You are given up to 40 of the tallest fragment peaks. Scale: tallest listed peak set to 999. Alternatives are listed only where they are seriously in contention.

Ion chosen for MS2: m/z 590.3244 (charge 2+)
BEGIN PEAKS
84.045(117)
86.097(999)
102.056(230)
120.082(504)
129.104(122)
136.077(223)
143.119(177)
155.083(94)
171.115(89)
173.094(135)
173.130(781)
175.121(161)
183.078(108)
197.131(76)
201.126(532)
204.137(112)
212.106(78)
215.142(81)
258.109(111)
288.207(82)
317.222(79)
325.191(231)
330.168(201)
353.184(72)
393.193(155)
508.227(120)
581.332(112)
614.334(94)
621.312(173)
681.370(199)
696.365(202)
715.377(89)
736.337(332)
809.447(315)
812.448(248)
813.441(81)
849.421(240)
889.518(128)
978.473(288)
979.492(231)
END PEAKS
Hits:
1. EAGILDTYLGK | firm
Modified residues: none
Formula: C53H86N12O18
Calculated mass: 1178.6183 Da
Bond coverage: 6 of 10
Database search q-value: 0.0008
From protein: T-complex protein 1 subunit theta (CCT8, P50990)
Residues: 494-504
Termini: one end was not made by the enzyme
Explained peaks: imm(E-H2O) = 84.045; imm(L/I) = 86.097; a1 = 102.056; y1-H2O = 129.104; imm(Y) = 136.077; a2 = 173.094; b2-H2O = 183.078; y2 = 204.137; b3 = 258.109; y3 = 317.222; LDT internal = 330.168; b4-H2O = 353.184; y5 = 581.332; y6 = 696.365; y7 = 809.447

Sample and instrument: The sample comes from Homo sapiens. Sample details: strain: HK-2; material: cells. Cleaved with trypsin. Fragmentation was carried out by HCD, with Q Exactive as the instrument.